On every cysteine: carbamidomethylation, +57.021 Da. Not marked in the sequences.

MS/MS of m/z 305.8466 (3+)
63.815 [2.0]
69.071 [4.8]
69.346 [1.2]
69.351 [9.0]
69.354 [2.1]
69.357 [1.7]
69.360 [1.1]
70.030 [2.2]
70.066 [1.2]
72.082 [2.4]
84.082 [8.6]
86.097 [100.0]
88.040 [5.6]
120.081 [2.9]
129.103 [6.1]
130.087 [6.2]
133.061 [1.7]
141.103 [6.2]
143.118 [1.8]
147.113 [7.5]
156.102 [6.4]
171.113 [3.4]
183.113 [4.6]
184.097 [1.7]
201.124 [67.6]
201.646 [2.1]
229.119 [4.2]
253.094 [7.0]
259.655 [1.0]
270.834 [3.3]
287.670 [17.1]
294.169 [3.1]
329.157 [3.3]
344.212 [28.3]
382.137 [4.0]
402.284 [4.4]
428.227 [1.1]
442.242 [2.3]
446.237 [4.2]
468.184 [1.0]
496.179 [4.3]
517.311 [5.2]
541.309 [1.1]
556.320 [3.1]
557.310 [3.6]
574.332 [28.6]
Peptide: DILGDRVK (0.99)
Modifications: none
Formula: C39H70N12O13
Calculated mass: 914.5185 Da
Mass error: -0.6 ppm
Matched intensity: 80%
Protein match: Amine oxidase [flavin-containing] B (Maob, Q8BW75)
Location: 223-230
Precursor neutral mass: 914.518 Da
Residues the ladder does not order: D1-I2, R6-V7
Explained peaks: 147.113 [y1]; 402.284 [y3]; 201.646 [y3^2]; 517.311 [y4]; 574.332 [y5]; 287.670 [y5^2]; 344.212 [y6^2]; 229.119 [b2]; 129.103 [y1-H2O]; 130.087 [y1-NH3]; 556.320 [y5-H2O]; 557.310 [y5-NH3]; 88.040 [a1]; 201.124 [a2]; 143.118 [LG-CO internal]; 171.113 [LG internal]; 329.157 [GDR internal]; 428.227 [GDRV internal]; 442.242 [LGDR internal]; 72.082 [imm(V)]; 84.082 [imm(K-NH3)]; 86.097 [imm(L/I)]

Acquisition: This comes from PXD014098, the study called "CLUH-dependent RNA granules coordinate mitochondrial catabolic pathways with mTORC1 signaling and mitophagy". Sample organism: Mus musculus. Conditions of this sample: material: primary hepatocytes; genotype: liver-specific Cluh knockout. Proteolysis: trypsin. Mass spectrometer: Q Exactive. Fragmentation method: HCD.